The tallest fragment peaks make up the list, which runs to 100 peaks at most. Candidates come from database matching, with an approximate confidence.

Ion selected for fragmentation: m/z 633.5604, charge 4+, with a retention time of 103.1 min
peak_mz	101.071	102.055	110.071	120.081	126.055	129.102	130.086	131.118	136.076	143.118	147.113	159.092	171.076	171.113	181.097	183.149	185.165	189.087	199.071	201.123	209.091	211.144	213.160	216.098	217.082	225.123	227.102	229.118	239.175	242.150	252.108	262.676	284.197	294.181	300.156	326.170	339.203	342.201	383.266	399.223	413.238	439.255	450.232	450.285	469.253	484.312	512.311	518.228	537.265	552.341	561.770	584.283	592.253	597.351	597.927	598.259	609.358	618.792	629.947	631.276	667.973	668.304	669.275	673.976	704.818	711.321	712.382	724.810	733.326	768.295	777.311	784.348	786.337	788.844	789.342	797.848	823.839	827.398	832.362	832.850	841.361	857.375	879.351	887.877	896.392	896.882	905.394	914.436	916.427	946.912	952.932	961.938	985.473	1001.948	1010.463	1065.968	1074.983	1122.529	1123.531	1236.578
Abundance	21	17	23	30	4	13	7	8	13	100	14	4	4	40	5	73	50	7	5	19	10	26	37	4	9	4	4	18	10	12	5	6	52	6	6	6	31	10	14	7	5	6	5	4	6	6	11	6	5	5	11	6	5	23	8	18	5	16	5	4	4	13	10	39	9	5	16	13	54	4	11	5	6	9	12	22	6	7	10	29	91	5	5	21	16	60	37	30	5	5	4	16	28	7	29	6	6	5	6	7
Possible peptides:
* GIIVEPIQSEGGDNHASDDFFRK (very strong, 99%)
Mass error: +1.4 ppm
Explained intensity: 83%
Protein match: 4-aminobutyrate aminotransferase, mitochondrial (ABAT, P80404)
Organism: Homo sapiens
Measured neutral mass: 2530.212 Da
Interpreted peaks: a2 at 143.118 | y15 2+ at 841.361 | PI-CO internal at 183.149 | y16-NH3 2+ at 896.882 | y13 2+ at 733.326 | b3 at 284.197 | IV-CO internal at 185.165 | b2 at 171.113 | y18 3+ at 673.976 | y16 2+ at 905.394 | IV internal at 213.160 | PIQ internal at 339.203 | y7 at 914.436 | imm(F) at 120.081 | y18 2+ at 1010.463 | y15-NH3 2+ at 832.850 | y8 at 985.473 | PI internal at 211.144 | y4 at 597.351 | imm(H) at 110.071 | y14 2+ at 797.848 | imm(Q) at 101.071 | VE-CO internal at 201.123 | VE internal at 229.118 | imm(E) at 102.055 | y16-H2O 2+ at 896.392 | y17 2+ at 961.938 | y10 2+ at 618.792 | y5 at 712.382 | y1 at 147.113 | b4 at 383.266 | y1-H2O at 129.102 | y13-NH3 2+ at 724.810 | y14-NH3 2+ at 789.342 | IQ internal at 242.150 | b5 at 512.311 | y9 2+ at 561.770 | y15-H2O 2+ at 832.362 | EP-H2O internal at 209.091 | IVE internal at 342.201 | y12 2+ at 704.818 | y14-H2O 2+ at 788.844 | SE internal at 217.082 | y18-NH3 2+ at 1001.948 | SE-CO internal at 189.087 | y10 at 1236.578 | y1-NH3 at 130.086 | y6 at 827.398 | VEP internal at 326.170 | y19-H2O 2+ at 1065.968 | IVEP internal at 439.255 | a5 at 484.312 | y19 2+ at 1074.983 | y9 13C at 1123.531 | SE-H2O internal at 199.071 | b6 at 609.358 | y9 at 1122.529 | NH internal at 252.108 | QS internal at 216.098 | EP internal at 227.102 | y3 at 450.285 | y17-H2O 2+ at 952.932

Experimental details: Sampled organism(s): Homo sapiens. Sample details: method: Q Exactive, LC-MS/MS. The spectra were recorded with HCD fragmentation.